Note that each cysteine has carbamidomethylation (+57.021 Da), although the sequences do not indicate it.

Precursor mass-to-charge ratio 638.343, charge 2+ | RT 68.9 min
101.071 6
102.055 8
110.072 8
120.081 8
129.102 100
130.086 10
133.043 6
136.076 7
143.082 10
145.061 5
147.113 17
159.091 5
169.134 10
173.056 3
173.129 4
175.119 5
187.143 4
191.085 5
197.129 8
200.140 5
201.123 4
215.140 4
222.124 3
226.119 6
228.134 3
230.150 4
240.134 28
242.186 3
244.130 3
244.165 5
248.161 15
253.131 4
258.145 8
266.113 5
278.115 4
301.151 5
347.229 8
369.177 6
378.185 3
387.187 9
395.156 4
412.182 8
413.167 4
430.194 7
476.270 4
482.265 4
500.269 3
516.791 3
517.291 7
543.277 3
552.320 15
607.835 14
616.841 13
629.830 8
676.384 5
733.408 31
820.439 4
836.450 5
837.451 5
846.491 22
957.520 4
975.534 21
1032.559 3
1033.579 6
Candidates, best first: {"KDGELGLSEVTK": "99%"}
Theoretical neutral mass: 1274.6718 Da; Matched intensity: 60%; Protein: Phosphoinositide phospholipase C (NEMVEDRAFT_v1g114299, A7SDH9); Position in protein: 67-78; Observed mass: 1274.671 Da; Order not fixed by the main ion series: K1-D2, L7-S8
Fragment matches:
147.113  y1
248.161  y2
347.229  y3
476.270  y4
676.384  y6
733.408  y7
846.491  y8
975.534  y9
1032.559  y10
244.130  b2
301.151  b3
430.194  b4
543.277  b5
129.102  y1-18
130.086  y1-17
230.150  y2-18
957.520  y9-18
226.119  b2-18
412.182  b4-18
413.167  b4-17
629.830  precursor-17^2
240.134  int(GLS-18)
258.145  int(GLS)
387.187  int(GLSE)
102.055  imm E

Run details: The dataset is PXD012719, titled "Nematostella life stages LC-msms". Sample source (organism): Nematostella vectensis. Protein cleavage by trypsin. Acquisition details: instrument Q Exactive, fragmentation HCD.